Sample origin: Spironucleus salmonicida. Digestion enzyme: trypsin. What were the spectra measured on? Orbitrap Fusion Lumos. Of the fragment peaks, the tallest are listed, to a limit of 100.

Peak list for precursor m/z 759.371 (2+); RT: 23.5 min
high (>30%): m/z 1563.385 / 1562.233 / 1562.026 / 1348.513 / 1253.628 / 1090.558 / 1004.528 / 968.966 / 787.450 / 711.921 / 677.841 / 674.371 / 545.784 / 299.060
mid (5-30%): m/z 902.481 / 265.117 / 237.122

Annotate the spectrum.
y5 at 674.37, y6 at 787.45, y7 at 902.48, y9 at 1090.56, y9++ at 545.78, y10 at 1253.63, y11++ at 677.84, b2 at 265.12, a2 at 237.12

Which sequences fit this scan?
YTYSTDLNAWKR - secure

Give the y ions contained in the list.
y5, y6, y7, y9, y10 and y11.

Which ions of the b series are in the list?
b2.

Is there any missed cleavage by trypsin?
1, after K11.